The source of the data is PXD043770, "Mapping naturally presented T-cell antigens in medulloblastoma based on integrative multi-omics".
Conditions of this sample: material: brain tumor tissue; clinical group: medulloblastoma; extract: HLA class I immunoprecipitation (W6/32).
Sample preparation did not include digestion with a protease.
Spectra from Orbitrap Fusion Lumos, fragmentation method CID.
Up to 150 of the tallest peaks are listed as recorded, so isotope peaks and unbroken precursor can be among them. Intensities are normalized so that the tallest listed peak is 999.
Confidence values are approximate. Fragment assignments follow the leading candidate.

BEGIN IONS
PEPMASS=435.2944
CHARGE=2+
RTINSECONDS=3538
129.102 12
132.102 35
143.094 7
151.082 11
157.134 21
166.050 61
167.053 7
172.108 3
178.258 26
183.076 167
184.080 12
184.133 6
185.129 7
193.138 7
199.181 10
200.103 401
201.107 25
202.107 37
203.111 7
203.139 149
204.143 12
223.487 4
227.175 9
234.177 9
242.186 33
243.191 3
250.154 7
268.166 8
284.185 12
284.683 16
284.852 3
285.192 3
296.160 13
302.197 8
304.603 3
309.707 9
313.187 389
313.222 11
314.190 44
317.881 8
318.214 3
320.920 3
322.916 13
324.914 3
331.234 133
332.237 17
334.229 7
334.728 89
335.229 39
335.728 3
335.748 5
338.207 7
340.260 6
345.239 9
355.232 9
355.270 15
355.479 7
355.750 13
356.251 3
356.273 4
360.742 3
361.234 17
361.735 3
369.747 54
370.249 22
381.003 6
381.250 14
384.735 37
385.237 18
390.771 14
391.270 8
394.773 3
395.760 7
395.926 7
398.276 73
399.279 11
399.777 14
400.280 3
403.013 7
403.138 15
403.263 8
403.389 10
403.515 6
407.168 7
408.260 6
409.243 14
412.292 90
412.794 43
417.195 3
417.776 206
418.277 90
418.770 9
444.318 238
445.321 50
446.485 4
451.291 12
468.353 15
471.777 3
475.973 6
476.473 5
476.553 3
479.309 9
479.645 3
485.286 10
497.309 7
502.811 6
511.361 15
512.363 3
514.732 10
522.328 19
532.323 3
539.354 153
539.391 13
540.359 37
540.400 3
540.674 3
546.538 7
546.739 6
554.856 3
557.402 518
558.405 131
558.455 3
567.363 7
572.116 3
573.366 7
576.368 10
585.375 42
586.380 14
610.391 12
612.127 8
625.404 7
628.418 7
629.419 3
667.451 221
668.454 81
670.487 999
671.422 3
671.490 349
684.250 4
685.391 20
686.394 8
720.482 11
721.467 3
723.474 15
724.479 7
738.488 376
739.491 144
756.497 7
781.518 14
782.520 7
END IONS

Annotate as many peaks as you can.
m/z 132.102: y1 +I
m/z 203.139: y2 +A
m/z 331.234: y3 +K
m/z 444.318: y4 +L
m/z 557.402: y5 +I
m/z 670.487: y6 +L
m/z 335.748: y6^2
m/z 399.777: y7^2 +Q
m/z 200.103: b2 +AQ
m/z 313.187: b3 +L
m/z 539.354: b5 +IL
m/z 667.451: b6 +K
m/z 334.229: b6^2
m/z 738.488: b7 +A
m/z 369.747: b7^2
m/z 185.129: y2-H2O
m/z 313.222: y3-H2O
m/z 781.518: y7-NH3
m/z 183.076: b2-NH3
m/z 296.160: b3-NH3
m/z 408.260: b4-H2O
m/z 409.243: b4-NH3
m/z 522.328: b5-NH3
m/z 720.482: b7-H2O
m/z 721.467: b7-NH3
m/z 360.742: b7-H2O^2
m/z 361.234: b7-NH3^2
m/z 172.108: a2
m/z 285.192: a3
m/z 511.361: a5
m/z 199.181: int(LI-CO)
m/z 227.175: int(LI)
m/z 242.186: int(LK)
m/z 340.260: int(LIL)
m/z 355.232: int(QLI)
m/z 355.270: int(ILK)
m/z 468.353: int(LILK)
m/z 184.080: b2-NH3 M+1
m/z 201.107: b2 M+1
m/z 204.143: y2 M+1
m/z 243.191: int(LK) M+1
m/z 314.190: b3 M+1
m/z 332.237: y3 M+1
m/z 361.735: b7-NH3^2 M+1
m/z 370.249: b7^2 M+1
m/z 400.280: y7^2 M+1
m/z 445.321: y4 M+1
m/z 512.363: a5 M+1
m/z 540.359: b5 M+1
m/z 558.405: y5 M+1
m/z 668.454: b6 M+1
m/z 671.490: y6 M+1
m/z 739.491: b7 M+1
m/z 782.520: y7-NH3 M+1

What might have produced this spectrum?
#1 AQLILKAI 95%
#2 AQILLKAL 5%
These differ only by I and L, which have the same mass.

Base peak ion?
The ion y6 gives the peak at m/z 670.487; it corresponds to the last 6 residues (LILKAI), charge 1+.

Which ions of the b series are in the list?
b2, b3, b5, b6 and b7.

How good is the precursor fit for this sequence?
Computed m/z 435.2946, giving -0.4 ppm error.